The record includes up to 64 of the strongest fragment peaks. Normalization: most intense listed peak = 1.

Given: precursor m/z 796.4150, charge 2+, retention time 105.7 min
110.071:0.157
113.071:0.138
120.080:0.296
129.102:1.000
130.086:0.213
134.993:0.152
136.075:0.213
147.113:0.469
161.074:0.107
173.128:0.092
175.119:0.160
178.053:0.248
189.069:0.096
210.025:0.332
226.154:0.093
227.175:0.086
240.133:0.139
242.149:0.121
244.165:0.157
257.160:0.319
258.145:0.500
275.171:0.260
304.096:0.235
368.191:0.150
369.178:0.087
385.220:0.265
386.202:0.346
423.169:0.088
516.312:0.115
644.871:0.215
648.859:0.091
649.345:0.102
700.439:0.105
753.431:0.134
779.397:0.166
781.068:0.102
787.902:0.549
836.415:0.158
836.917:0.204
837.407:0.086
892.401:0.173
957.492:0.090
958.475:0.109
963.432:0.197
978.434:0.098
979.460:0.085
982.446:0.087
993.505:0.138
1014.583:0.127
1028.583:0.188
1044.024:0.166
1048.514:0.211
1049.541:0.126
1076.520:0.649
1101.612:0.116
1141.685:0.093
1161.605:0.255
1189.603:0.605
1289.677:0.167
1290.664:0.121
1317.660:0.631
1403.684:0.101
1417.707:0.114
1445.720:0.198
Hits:
#1 GMDFIGRDALLQQK	0.99
Chemical formula: C69H114N20O21S | Theoretical neutral mass: 1590.8188 Da | Mass error: -2.1 ppm | Protein match: Pyruvate dehydrogenase phosphatase regulatory subunit, mitochondrial (PDPR, Q8NCN5) | Residues: 746-759 | Protein's organism: Homo sapiens | Neutral mass: 1590.815 Da
Labelled peaks: y1-H2O 129.10, b10 1076.52, b12 1317.66, b11 1189.60, precursor-NH3²⁺ 787.90, y2-NH3 258.15, y1 147.11, y3-NH3 386.20, y2-H2O 257.16, imm F 120.08, y3-H2O 385.22, y2 275.17, a11 1161.61, b3 304.10, y11²⁺ 644.87, y1-NH3 130.09, b13 1445.72, b9 963.43, y9 1028.58, b8 892.40, internal-LQ 242.15, y4 516.31, a2 161.07, y6 700.44, b2 189.07, internal-LL 227.18

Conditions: Species in the dataset: Homo sapiens and Mus musculus. Digestion protease: trypsin. Spectra were acquired on Q Exactive.